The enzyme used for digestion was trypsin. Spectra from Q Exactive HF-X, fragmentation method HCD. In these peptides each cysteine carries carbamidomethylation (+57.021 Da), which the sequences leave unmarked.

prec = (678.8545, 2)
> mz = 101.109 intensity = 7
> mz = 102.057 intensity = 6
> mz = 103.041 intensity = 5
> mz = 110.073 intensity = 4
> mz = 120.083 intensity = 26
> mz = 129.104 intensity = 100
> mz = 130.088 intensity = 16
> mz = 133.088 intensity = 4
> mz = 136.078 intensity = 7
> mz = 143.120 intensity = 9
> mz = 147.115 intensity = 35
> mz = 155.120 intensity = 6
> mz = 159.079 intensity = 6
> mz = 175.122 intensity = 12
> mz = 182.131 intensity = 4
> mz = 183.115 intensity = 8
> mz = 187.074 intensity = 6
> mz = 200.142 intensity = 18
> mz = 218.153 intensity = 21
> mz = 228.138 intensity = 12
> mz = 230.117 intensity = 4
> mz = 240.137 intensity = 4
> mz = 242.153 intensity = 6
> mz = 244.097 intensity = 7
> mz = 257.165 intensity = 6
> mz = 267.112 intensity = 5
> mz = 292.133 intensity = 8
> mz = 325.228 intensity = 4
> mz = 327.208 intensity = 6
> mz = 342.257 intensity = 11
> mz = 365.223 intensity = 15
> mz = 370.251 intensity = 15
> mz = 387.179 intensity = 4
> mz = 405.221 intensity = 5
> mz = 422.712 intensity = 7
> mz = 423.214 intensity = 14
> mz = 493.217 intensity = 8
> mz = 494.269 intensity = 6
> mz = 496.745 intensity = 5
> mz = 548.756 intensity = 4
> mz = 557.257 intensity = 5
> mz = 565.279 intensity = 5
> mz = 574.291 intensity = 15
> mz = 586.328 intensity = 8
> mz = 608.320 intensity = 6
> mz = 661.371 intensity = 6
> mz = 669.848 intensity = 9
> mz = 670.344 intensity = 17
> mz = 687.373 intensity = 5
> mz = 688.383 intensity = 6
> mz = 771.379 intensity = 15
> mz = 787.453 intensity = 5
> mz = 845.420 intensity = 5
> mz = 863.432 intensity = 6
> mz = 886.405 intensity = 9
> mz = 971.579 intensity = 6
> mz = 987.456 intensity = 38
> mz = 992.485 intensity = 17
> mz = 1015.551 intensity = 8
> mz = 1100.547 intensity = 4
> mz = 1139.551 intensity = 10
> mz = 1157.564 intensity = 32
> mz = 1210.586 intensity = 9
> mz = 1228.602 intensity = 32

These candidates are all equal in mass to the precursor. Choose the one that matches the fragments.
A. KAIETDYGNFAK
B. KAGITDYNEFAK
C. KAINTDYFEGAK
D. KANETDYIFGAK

B (KAGITDYNEFAK). Ion matches (b and y): 10 for A, 19 for B, 7 for C and 7 for D.

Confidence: 0.99
Fragment matches:
  101.11 a1
  102.06 imm. E
  120.08 imm. F
  129.10 y1-18
  130.09 y1-17
  136.08 imm. Y
  147.12 y1
  182.13 b2-18
  183.12 b2-17
  200.14 b2
  218.15 y2
  240.14 b3-17
  242.15 internal AGI
  244.10 internal NE
  257.17 b3
  342.26 a4
  365.22 y3
  370.25 b4
  423.21 b8-18^2+
  494.27 y4
  496.75 b9^2+
  586.33 b6
  669.85 parent-18^2+
  670.34 parent-17^2+
  771.38 y6
  845.42 b8-18
  863.43 b8
  886.41 y7
  987.46 y8
  992.49 b9
  1100.55 y9
  1139.55 b10
  1157.56 y10
  1210.59 b11
  1228.60 y11